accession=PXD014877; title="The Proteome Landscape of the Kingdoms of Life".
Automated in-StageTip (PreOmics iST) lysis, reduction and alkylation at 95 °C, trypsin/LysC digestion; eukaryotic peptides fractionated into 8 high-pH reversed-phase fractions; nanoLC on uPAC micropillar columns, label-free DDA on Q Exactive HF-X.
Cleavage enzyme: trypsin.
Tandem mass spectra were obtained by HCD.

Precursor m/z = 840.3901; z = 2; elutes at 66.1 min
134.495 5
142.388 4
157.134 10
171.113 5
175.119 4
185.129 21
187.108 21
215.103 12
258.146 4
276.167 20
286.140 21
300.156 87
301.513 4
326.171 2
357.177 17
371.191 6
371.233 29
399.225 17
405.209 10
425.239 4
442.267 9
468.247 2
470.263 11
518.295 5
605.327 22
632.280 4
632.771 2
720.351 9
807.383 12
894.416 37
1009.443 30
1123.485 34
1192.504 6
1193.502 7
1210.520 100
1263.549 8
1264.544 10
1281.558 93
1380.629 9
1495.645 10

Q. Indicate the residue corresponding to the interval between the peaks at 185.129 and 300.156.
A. Observed 115.027, residue mass 115.027, matched to aspartate (D).

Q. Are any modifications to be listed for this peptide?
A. Nope.

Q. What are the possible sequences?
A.
#1 LADVASNDSSDSLETR | 0.99

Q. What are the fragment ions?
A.
a2	157.13
internal VA	171.11
y1	175.12
b2	185.13
internal DV-CO	187.11
internal DV	215.10
internal VAS	258.15
y2	276.17
internal ADV	286.14
b3	300.16
internal ADVA	357.18
b4	399.23
y3	405.21
a5	442.27
b5	470.26
y4	518.30
y5	605.33
y12-H2O 2+	632.28
y12-NH3 2+	632.77
y6	720.35
y7	807.38
y8	894.42
y9	1009.44
y10	1123.49
y11-H2O	1192.50
y11-NH3	1193.50
y11	1210.52
y12-H2O	1263.55
y12-NH3	1264.54
y12	1281.56
y13	1380.63
y14	1495.65

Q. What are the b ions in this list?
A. b2, b3, b4 and b5.

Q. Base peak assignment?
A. m/z 1210.520 is identified as y11, representing the last 11 residues (SNDSSDSLETR), charge 1+.